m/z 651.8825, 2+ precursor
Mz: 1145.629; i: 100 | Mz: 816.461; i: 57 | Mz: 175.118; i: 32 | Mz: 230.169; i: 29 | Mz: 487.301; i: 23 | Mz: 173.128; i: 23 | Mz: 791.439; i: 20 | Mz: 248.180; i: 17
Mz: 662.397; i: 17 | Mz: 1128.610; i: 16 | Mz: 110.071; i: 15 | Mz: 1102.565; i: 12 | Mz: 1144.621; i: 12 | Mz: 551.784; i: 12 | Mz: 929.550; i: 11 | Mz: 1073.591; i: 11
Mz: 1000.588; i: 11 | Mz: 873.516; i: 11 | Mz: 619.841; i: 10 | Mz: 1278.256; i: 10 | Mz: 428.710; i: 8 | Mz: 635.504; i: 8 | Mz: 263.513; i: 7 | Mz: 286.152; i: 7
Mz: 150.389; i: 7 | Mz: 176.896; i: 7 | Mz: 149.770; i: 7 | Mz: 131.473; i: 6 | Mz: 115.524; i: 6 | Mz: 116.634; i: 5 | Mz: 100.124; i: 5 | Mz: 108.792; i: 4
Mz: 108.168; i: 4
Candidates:
  (tmt)-KELSEIAQR (0.50)
  K(tmt)ELSEIAQR (0.25)
Precursor neutral mass: 1301.750 Da
Peak identities, taking the likeliest candidate: y1 at 175.118, b2 at 487.301, b5 at 816.461, b6 at 929.550, b7 at 1000.588, y2-NH3 at 286.152, whole tag at 230.169

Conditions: The sample was prepared from Felis catus. Sample conditions: material: kidney cortex. Enzymatic digestion was performed using trypsin. Acquisition was done on Orbitrap Fusion Lumos.